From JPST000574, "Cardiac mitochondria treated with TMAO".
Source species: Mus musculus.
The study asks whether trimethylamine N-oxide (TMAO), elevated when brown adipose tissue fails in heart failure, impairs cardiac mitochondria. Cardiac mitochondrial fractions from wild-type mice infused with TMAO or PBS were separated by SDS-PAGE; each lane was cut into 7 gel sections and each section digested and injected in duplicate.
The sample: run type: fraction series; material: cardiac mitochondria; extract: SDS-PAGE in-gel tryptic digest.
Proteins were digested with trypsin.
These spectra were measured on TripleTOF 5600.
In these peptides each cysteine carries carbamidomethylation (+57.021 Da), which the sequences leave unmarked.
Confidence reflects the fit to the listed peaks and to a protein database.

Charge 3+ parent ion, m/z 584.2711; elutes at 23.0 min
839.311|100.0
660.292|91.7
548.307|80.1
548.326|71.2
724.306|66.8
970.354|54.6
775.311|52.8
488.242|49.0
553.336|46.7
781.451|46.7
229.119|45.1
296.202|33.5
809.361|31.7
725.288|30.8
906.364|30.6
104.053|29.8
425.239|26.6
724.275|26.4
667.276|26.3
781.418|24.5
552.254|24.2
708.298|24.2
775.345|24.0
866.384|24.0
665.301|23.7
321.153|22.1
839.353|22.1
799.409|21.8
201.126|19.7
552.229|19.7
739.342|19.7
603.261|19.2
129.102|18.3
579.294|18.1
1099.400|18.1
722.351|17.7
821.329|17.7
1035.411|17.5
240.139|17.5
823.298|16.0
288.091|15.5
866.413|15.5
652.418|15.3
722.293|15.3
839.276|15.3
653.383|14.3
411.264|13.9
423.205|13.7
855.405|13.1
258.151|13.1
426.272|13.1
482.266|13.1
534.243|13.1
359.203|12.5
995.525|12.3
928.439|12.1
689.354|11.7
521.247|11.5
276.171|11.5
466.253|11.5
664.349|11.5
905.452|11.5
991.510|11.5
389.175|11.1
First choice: VEKPVVEMDGDEM[+15.9949]TR [0.99]
Mods: oxidation on M13
Formula: C71H119N19O28S2
Error: +0.1 ppm
Matched intensity: 36%
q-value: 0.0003
Source protein: Isocitrate dehydrogenase [NADP], mitochondrial (Idh2, P54071)
Protein positions: 46-60
Protein's organism: Mus musculus
Neutral mass: 1749.791 Da
What each peak is: 276.171: y2 | 423.205: y3 | 552.254: y4 | 667.276: y5 | 724.306: y6 | 839.311: y7 | 970.354: y8 | 1099.400: y9 | 229.119: b2 | 553.336: b5 | 652.418: b6 | 781.451: b7 | 258.151: y2-H2O | 534.243: y4-H2O | 821.329: y7-H2O | 906.364: y8-CH4SO | 1035.411: y9-CH4SO | 201.126: a2 | 104.053: immonium M